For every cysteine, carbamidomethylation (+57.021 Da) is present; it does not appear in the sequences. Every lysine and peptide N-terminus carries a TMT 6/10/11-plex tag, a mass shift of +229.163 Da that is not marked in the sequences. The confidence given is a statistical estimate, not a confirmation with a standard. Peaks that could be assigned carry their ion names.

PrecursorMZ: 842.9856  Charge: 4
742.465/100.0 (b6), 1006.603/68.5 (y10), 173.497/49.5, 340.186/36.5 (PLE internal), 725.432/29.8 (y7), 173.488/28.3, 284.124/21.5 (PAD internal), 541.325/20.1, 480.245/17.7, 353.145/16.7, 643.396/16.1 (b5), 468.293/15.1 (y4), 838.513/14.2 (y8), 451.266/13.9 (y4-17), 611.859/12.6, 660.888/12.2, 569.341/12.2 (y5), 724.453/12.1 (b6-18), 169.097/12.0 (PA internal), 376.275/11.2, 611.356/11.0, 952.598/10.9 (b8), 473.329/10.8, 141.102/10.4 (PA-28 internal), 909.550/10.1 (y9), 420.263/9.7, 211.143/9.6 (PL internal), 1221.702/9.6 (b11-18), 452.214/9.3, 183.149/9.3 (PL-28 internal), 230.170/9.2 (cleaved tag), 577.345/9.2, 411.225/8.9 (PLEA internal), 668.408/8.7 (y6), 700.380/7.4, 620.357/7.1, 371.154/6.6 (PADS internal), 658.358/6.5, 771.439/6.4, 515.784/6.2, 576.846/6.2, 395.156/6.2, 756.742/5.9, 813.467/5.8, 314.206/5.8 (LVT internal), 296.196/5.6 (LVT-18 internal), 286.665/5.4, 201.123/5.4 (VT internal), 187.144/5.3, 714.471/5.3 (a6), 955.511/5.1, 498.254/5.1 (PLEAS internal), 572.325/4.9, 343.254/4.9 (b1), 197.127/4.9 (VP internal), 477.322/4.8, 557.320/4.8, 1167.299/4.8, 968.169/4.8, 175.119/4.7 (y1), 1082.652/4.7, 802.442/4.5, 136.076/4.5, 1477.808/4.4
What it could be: {"IVGGSVPLEASVLVTIEPADSVPALGVTPPVR": "90%"}
Modified residues: only the fixed ones | Molecular formula: C150[13C]4H259N36[15N]O46 | Error: -1.1 ppm | Backbone bonds with an ion: 12 of 31 | Residues the ladder does not order: V2-S5, P7-L8, E9-V22, P29-V31

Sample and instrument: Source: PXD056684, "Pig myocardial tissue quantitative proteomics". The sample under study is from Sus scrofa domesticus. The sample: strain: Large White; material: myocardial tissue. Digestion: trypsin. Acquisition details: instrument Orbitrap Fusion, fragmentation HCD.